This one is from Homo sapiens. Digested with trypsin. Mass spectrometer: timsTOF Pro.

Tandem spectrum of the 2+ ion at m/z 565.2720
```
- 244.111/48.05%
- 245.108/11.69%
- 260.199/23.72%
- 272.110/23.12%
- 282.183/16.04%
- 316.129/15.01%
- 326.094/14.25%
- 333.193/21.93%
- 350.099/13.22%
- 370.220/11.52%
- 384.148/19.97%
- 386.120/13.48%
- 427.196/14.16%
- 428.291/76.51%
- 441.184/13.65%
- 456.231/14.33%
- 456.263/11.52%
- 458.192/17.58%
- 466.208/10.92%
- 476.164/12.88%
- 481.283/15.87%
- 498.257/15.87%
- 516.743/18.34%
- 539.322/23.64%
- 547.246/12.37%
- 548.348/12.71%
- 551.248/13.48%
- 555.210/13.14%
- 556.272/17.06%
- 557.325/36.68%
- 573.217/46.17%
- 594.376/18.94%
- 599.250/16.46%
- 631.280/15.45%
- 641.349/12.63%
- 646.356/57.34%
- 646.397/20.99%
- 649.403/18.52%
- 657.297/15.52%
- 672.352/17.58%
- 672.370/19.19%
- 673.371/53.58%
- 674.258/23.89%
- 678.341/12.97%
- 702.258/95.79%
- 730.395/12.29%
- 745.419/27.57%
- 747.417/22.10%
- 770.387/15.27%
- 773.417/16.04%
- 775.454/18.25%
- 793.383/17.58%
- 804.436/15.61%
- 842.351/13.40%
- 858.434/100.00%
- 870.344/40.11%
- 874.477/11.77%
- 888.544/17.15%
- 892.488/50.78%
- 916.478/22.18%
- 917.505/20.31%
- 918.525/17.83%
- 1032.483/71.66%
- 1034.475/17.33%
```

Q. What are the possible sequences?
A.
  PC(pam)WDEPAIK | 99%

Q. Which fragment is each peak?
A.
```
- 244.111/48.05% [a2]
- 245.108/11.69% [none]
- 260.199/23.72% [y2]
- 272.110/23.12% [b2]
- 282.183/16.04% [internal PAI]
- 316.129/15.01% [none]
- 326.094/14.25% [none]
- 333.193/21.93% [none]
- 350.099/13.22% [none]
- 370.220/11.52% [none]
- 384.148/19.97% [none]
- 386.120/13.48% [none]
- 427.196/14.16% [none]
- 428.291/76.51% [y4]
- 441.184/13.65% [none]
- 456.231/14.33% [none]
- 456.263/11.52% [none]
- 458.192/17.58% [b3]
- 466.208/10.92% [none]
- 476.164/12.88% [internal C(pam)WD]
- 481.283/15.87% [none]
- 498.257/15.87% [none]
- 516.743/18.34% [y8²⁺]
- 539.322/23.64% [y5-H2O]
- 547.246/12.37% [none]
- 548.348/12.71% [none]
- 551.248/13.48% [none]
- 555.210/13.14% [b4-H2O]
- 556.272/17.06% [p-H2O²⁺]
- 557.325/36.68% [y5]
- 573.217/46.17% [b4]
- 594.376/18.94% [none]
- 599.250/16.46% [none]
- 631.280/15.45% [none]
- 641.349/12.63% [none]
- 646.356/57.34% [none]
- 646.397/20.99% [none]
- 649.403/18.52% [none]
- 657.297/15.52% [none]
- 672.352/17.58% [y6]
- 672.370/19.19% [none]
- 673.371/53.58% [none]
- 674.258/23.89% [a5]
- 678.341/12.97% [none]
- 702.258/95.79% [b5]
- 730.395/12.29% [none]
- 745.419/27.57% [none]
- 747.417/22.10% [none]
- 770.387/15.27% [none]
- 773.417/16.04% [none]
- 775.454/18.25% [none]
- 793.383/17.58% [none]
- 804.436/15.61% [none]
- 842.351/13.40% [a7]
- 858.434/100.00% [y7]
- 870.344/40.11% [b7]
- 874.477/11.77% [none]
- 888.544/17.15% [none]
- 892.488/50.78% [none]
- 916.478/22.18% [none]
- 917.505/20.31% [none]
- 918.525/17.83% [none]
- 1032.483/71.66% [y8]
- 1034.475/17.33% [none]
```

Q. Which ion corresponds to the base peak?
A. It is y7 at m/z 858.434: the last 7 residues (WDEPAIK), charge 1+.